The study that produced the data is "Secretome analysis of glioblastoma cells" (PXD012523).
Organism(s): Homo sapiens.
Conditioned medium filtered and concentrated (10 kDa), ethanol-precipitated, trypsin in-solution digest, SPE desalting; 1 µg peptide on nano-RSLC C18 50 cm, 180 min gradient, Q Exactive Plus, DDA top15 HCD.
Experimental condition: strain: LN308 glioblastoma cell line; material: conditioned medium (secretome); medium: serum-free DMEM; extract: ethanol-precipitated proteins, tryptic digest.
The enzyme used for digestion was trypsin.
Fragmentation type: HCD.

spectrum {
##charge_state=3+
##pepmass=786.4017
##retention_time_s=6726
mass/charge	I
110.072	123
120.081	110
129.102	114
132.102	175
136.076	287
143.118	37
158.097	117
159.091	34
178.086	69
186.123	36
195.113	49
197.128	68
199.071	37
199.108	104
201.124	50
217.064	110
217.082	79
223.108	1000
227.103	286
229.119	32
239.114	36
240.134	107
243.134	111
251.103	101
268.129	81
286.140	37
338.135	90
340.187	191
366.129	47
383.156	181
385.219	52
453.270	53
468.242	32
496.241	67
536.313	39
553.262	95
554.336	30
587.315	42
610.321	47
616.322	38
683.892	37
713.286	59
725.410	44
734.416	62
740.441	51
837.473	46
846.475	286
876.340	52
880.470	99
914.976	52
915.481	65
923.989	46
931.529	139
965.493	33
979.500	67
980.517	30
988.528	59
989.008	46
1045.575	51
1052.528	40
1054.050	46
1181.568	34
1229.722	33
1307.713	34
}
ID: SYPEILTLKTYLH[Carbamidomethyl]TYESEI (very low, 25%); alternatively SYPEILTLK[Carbamidomethyl]TYLHTYESEI (very low, 5%)
Ions assigned (best match):
110.07	immonium H
132.10	y1
136.08	immonium Y
223.11	a2
243.13	y2-H2O
251.10	b2
340.19	internal-PEI
453.27	internal-PEIL
1045.58	b9
1054.05	y17++